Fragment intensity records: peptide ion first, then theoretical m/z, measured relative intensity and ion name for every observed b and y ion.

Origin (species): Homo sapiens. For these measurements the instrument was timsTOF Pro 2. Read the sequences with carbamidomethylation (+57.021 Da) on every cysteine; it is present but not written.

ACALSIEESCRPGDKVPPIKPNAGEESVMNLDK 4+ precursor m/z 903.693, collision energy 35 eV
    m/z 503.228 I 85 "b(5)+"
    m/z 620.307 I 47 "y(5)+"
    m/z 702.327 I 100 "y(13)++"
    m/z 919.969 I 25 "y(17)++"
    m/z 1033.551 I 36 "y(19)++"
    m/z 1064.493 I 82 "y(9)+"
    m/z 1546.662 I 76 "b(14)+"

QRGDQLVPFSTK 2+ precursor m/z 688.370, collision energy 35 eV
    m/z 147.113 I 28 "y(1)+"
    m/z 248.160 I 53 "y(2)+"
    m/z 285.167 I 28 "b(2)+"
    m/z 335.193 I 36 "y(3)+"
    m/z 457.215 I 24 "b(4)+"
    m/z 482.261 I 70 "y(4)+"
    m/z 579.314 I 88 "y(5)+"
    m/z 585.274 I 26 "b(5)+"
    m/z 678.382 I 43 "y(6)+"
    m/z 698.358 I 66 "b(6)+"
    m/z 797.426 I 100 "b(7)+"
    m/z 919.525 I 28 "y(8)+"
    m/z 1041.548 I 38 "b(9)+"
    m/z 1128.580 I 11 "b(10)+"

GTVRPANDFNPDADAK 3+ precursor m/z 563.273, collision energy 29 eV
    m/z 308.650 I 18 "y(6)++"
    m/z 404.214 I 17 "y(4)+"
    m/z 406.206 I 22 "b(8)++"
    m/z 414.246 I 8 "b(4)+"
    m/z 519.241 I 16 "y(5)+"
    m/z 582.336 I 14 "b(6)+"
    m/z 616.294 I 100 "y(6)+"
    m/z 696.379 I 3 "b(7)+"
    m/z 730.337 I 10 "y(7)+"
    m/z 811.406 I 20 "b(8)+"
    m/z 877.405 I 13 "y(8)+"
    m/z 958.474 I 15 "b(9)+"
    m/z 1072.517 I 4 "b(10)+"

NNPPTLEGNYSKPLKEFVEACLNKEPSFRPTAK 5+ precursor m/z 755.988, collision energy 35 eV
    m/z 229.093 I 86 "b(2)+"
    m/z 326.146 I 54 "b(3)+"
    m/z 403.730 I 58 "y(7)++"
    m/z 416.250 I 49 "y(4)+"
    m/z 452.256 I 82 "y(8)++"
    m/z 580.825 I 100 "y(10)++"
    m/z 637.846 I 35 "y(11)++"
    m/z 694.388 I 55 "y(12)++"
    m/z 706.844 I 62 "b(13)++"
    m/z 806.452 I 54 "y(7)+"
    m/z 809.922 I 14 "y(14)++"
    m/z 874.443 I 15 "y(15)++"
    m/z 903.505 I 28 "y(8)+"
    m/z 997.512 I 34 "y(17)++"
    m/z 1079.544 I 81 "b(19)++"
    m/z 1231.149 I 59 "y(21)++"

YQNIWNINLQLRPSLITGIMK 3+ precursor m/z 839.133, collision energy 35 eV
    m/z 278.153 I 16 "y(2)+"
    m/z 292.129 I 27 "b(2)+"
    m/z 391.237 I 9 "y(3)+"
    m/z 406.172 I 100 "b(3)+"
    m/z 448.259 I 17 "y(4)+"
    m/z 480.283 I 7 "y(9)++"
    m/z 519.256 I 42 "b(4)+"
    m/z 549.307 I 6 "y(5)+"
    m/z 558.334 I 14 "y(10)++"
    m/z 614.876 I 16 "y(11)++"
    m/z 678.905 I 14 "y(12)++"
    m/z 705.336 I 13 "b(5)+"
    m/z 735.447 I 16 "y(13)++"
    m/z 778.920 I 2 "b(12)++"
    m/z 792.469 I 18 "y(14)++"
    m/z 819.378 I 9 "b(6)+"
    m/z 827.447 I 8 "b(13)++"
    m/z 849.011 I 17 "y(15)++"
    m/z 906.032 I 19 "y(16)++"
    m/z 932.462 I 10 "b(7)+"
    m/z 959.559 I 2 "y(9)+"
    m/z 999.072 I 72 "y(17)++"
    m/z 1055.614 I 19 "y(18)++"
    m/z 1112.635 I 54 "y(19)++"
    m/z 1119.623 I 5 "b(19)++"
    m/z 1176.665 I 7 "y(20)++"
    m/z 1228.745 I 6 "y(11)+"
    m/z 1356.803 I 2 "y(12)+"
    m/z 1400.732 I 2 "b(11)+"
    m/z 1583.930 I 3 "y(14)+"

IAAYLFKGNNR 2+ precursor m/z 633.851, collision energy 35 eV
    m/z 185.128 I 100 "b(2)+"
    m/z 256.166 I 42 "b(3)+"
    m/z 403.205 I 16 "y(3)+"
    m/z 419.229 I 14 "b(4)+"
    m/z 460.226 I 78 "y(4)+"
    m/z 588.321 I 72 "y(5)+"
    m/z 735.390 I 15 "y(6)+"
    m/z 848.474 I 59 "y(7)+"
    m/z 1011.537 I 15 "y(8)+"
    m/z 1082.574 I 54 "y(9)+"

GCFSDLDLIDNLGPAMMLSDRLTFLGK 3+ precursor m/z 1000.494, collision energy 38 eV
    m/z 365.128 I 55 "b(3)+"
    m/z 452.160 I 34 "b(4)+"
    m/z 567.187 I 41 "b(5)+"
    m/z 640.855 I 39 "y(11)++"
    m/z 678.419 I 11 "y(6)+"
    m/z 680.271 I 28 "b(6)+"
    m/z 790.420 I 26 "y(14)++"
    m/z 795.298 I 43 "b(7)+"
    m/z 818.931 I 13 "y(15)++"
    m/z 875.473 I 23 "y(16)++"
    m/z 908.382 I 12 "b(8)+"
    m/z 932.495 I 28 "y(17)++"
    m/z 990.008 I 32 "y(18)++"
    m/z 1021.466 I 48 "b(9)+"
    m/z 1046.550 I 61 "y(19)++"
    m/z 1103.092 I 100 "y(20)++"
    m/z 1160.606 I 75 "y(21)++"
    m/z 1217.148 I 33 "y(22)++"
    m/z 1250.536 I 30 "b(11)+"
    m/z 1318.177 I 68 "y(24)++"
    m/z 1363.620 I 59 "b(12)+"
    m/z 1391.711 I 26 "y(25)++"
    m/z 1398.674 I 12 "b(25)++"

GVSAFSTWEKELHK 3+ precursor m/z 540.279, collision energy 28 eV
    m/z 397.256 I 34 "y(3)+"
    m/z 526.298 I 56 "y(4)+"
    m/z 652.835 I 100 "y(10)++"
    m/z 654.393 I 16 "y(5)+"
    m/z 688.354 I 18 "y(11)++"
    m/z 731.870 I 63 "y(12)++"
    m/z 783.436 I 69 "y(6)+"
    m/z 969.515 I 23 "y(7)+"
    m/z 1157.595 I 21 "y(9)+"